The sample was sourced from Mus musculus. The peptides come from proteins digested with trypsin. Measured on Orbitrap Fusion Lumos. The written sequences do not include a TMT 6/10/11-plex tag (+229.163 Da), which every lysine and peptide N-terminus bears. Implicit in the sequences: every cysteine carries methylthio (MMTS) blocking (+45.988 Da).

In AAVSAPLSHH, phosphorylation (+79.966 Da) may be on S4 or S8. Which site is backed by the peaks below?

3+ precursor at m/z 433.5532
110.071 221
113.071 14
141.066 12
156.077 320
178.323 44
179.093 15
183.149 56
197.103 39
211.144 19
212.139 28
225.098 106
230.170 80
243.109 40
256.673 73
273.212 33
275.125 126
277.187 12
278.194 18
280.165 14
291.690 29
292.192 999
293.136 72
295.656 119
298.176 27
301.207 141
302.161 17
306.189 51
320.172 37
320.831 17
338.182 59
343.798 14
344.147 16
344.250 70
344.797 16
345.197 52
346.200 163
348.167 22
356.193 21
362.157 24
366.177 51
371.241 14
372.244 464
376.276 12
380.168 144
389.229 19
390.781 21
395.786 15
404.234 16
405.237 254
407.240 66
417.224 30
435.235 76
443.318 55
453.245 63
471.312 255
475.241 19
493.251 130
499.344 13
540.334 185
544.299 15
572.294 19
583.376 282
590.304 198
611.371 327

S4 bears the modification, and the peptide is AAVS(+79.97)APLSHH. A fit to y3 at 380.168, y4 at 493.251 and y5 at 590.304 is obtained with S4 and not with S8.

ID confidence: high, 99%
Fragment annotation:
156.077 → y1
293.136 → y2
380.168 → y3
493.251 → y4
590.304 → y5
295.656 → y5(2+)
301.207 → b1
372.244 → b2
471.312 → b3
572.294 → b9(2+)
275.125 → y2-H2O
362.157 → y3-H2O
475.241 → y4-H2O
540.334 → b4-H3PO4
611.371 → b5-H3PO4
273.212 → a1
344.250 → a2
443.318 → a3
183.149 → int PL-CO
197.103 → int SH-CO
211.144 → int PL
225.098 → int SH
280.165 → int PLS-H2O
298.176 → int PLS
320.172 → int LSH-H2O
338.182 → int LSH
435.235 → int PLSH
110.071 → immonium H
230.170 → cleaved tag